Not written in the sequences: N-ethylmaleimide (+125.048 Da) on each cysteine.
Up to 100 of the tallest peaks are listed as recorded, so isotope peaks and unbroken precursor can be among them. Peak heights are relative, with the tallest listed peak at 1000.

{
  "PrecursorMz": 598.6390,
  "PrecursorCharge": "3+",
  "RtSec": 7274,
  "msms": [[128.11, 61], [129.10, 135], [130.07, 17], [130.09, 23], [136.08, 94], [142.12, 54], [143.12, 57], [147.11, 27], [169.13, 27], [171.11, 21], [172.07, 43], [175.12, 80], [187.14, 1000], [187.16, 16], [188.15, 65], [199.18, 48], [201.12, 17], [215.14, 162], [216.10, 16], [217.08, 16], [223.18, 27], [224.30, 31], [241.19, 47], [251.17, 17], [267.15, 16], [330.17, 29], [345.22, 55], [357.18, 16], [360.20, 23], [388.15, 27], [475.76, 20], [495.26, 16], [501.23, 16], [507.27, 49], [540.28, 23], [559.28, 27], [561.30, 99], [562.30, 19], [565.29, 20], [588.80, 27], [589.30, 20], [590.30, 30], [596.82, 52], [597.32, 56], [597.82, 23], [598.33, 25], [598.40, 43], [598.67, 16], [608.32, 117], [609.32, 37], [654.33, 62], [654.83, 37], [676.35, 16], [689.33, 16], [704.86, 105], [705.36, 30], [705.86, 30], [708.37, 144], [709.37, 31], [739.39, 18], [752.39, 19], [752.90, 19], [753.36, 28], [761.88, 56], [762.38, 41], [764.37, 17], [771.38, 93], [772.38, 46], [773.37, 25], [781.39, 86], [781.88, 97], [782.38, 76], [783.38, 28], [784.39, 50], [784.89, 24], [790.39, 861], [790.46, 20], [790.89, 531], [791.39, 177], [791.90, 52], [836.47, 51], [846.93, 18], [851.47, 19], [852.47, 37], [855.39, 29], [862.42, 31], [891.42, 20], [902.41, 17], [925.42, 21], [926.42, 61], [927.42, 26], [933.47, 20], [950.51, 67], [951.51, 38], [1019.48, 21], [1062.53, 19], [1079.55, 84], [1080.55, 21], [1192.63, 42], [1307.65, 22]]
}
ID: TIGNTDLENKFSEGIR, near certain, 99%
Theoretical neutral mass: 1792.8955 Da | Error: -0.2 ppm | Bond coverage: 13 of 15 | Taxon: Drosophila melanogaster
Fragment matches: internal IG-CO at 143.12, internal IG at 171.11, internal GN at 172.07, y1 at 175.12, a2 at 187.14, a2 iso1 at 188.15, b2 at 215.14, internal NT at 216.10, internal TD at 217.08, internal TDL at 330.17, y3 at 345.22, internal LEN at 357.18, internal GNTD at 388.15, y8²⁺ at 475.76, y9²⁺ at 540.28, y5 at 561.30, y5 iso1 at 562.30, y10²⁺ at 596.82, y10²⁺ iso1 at 597.32, y11²⁺ at 654.33, y11²⁺ iso1 at 654.83, y12²⁺ at 704.86, y12²⁺ iso1 at 705.36, y12²⁺ iso2 at 705.86, y6 at 708.37, y6 iso1 at 709.37, y13-NH3²⁺ at 753.36, y13²⁺ at 761.88, y13²⁺ iso1 at 762.38, y14-H2O²⁺ at 781.39, y14-NH3²⁺ at 781.88, y14-NH3²⁺ iso1 at 782.38, y14²⁺ at 790.39, y14²⁺ iso1 at 790.89, y14²⁺ iso2 at 791.39, y14²⁺ iso3 at 791.90, y7 at 836.47, y15²⁺ at 846.93, y8-NH3 at 933.47, y8 at 950.51, y8 iso1 at 951.51, y9-NH3 at 1062.53, y9 at 1079.55, y9 iso1 at 1080.55, y10 at 1192.63, y11 at 1307.65

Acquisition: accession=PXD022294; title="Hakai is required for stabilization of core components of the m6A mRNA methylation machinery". Sample source (organism): Drosophila melanogaster. Recorded for this sample: strain: S2R+; material: cells; genotype: control knockdown (lacZ dsRNA). The proteins had been digested by trypsin. These are HCD spectra acquired on Q Exactive Plus.